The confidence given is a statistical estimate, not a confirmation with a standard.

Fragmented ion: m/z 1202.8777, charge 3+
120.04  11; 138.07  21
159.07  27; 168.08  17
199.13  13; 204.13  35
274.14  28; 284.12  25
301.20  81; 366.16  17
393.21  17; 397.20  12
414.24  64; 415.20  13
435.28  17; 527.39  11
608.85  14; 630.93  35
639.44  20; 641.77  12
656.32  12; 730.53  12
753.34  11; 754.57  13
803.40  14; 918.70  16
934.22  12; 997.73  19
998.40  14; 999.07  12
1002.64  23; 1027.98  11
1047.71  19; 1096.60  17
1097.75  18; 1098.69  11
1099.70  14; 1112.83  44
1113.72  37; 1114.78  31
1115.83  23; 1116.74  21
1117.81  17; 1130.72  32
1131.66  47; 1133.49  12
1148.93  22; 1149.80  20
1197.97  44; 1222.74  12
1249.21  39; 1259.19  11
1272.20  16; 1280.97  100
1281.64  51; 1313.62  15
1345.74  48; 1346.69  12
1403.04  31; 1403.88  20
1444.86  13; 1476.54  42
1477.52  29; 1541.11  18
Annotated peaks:
| m/z | ion |
|---|---|
| 435.28 | y3 +IM[Oxidation]R |
| 1002.64 | y16 2+ |
| 1280.97 | y21 2+ |
| 1403.04 | y23 2+ +DE |
| 1476.54 | y24 2+ +F |
| 1541.11 | y25 2+ +E |
| 301.20 | b2 +WN |
| 414.24 | b3 +I |
| 527.39 | b4 +L |
| 656.32 | b5 +E |
| 803.40 | b6 +F |
| 284.12 | b2-NH3 |
| 397.20 | b3-NH3 |
| 120.04 | F immonium |
| 159.07 | W immonium |
| 415.20 | b3 isotope |
Assignment: WNILEFDEPTENDAQC[Carbamidomethyl]LTRPYYSDVDIM[Oxidation]R, 90%
Precursor mass error: +0.9 ppm | Bond coverage: 8 of 28 | Protein: Coagulation factor V (F5, P12259) | Residues: 485-513 | Species: Homo sapiens | Neutral mass: 3605.611 Da | Residues the ladder does not order: W1-N2, D7-E8, P9-D13, A14-D26, I27-R29

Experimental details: Sample: Homo sapiens. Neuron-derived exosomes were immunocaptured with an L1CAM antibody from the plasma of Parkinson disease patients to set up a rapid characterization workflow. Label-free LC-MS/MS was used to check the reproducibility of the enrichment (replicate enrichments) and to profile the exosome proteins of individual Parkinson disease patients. For digestion, trypsin was used. The measurements used Orbitrap Fusion as the mass spectrometer and HCD for fragmentation. Low-resolution MS/MS; allow 0.5 m/z on fragment masses.